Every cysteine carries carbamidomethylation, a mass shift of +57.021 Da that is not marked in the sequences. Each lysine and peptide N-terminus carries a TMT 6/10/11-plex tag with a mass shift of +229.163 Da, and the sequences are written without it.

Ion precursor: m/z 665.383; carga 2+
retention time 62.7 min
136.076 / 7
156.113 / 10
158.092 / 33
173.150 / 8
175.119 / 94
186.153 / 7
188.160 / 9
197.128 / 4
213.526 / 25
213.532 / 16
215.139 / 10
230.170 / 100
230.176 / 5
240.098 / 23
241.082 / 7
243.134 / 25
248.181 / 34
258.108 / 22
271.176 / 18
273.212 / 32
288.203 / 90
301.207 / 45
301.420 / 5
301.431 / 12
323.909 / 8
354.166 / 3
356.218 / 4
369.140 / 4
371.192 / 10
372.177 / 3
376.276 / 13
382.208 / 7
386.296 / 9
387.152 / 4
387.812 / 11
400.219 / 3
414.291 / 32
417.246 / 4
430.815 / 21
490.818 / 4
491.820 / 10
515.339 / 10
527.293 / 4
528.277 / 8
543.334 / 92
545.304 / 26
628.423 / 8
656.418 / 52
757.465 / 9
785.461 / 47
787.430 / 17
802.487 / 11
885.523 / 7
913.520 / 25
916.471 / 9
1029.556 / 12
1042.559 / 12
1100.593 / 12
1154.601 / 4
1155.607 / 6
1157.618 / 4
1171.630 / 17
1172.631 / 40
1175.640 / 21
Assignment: ALELEQELR
Probability correct: 0.99
Mods: only the fixed ones | Monoisotopic mass: 1328.7503 Da | Backbone bonds with an ion: 8 of 8 | Protein match: Alanine aminotransferase 1 (Gpt, Q8QZR5)
Peak identities: 158.092 [y1-17], 175.119 [y1], 215.139 [internal-LE-28], 230.170 [cleaved tag], 240.098 [internal-EQ-18], 243.134 [internal-LE], 258.108 [internal-EQ], 271.176 [y2-17], 273.212 [a1], 288.203 [y2], 301.207 [b1], 354.166 [internal-ELE-18], 356.218 [internal-LEL], 369.140 [internal-EQE-18], 371.192 [internal-LEQ], 372.177 [internal-ELE], 386.296 [a2], 387.152 [internal-EQE], 400.219 [y3-17], 414.291 [b2], 417.246 [y3], 515.339 [a3], 527.293 [y4-18], 528.277 [y4-17], 543.334 [b3], 545.304 [y4], 628.423 [a4], 656.418 [b4], 757.465 [a5], 785.461 [b5], 787.430 [y6], 885.523 [a6], 913.520 [b6], 916.471 [y7], 1029.556 [y8], 1042.559 [b7]

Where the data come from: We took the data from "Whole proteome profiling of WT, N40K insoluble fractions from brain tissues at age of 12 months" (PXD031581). The sample was obtained from Mus musculus. The peptides result from digestion with trypsin. Setup: Q Exactive HF, HCD.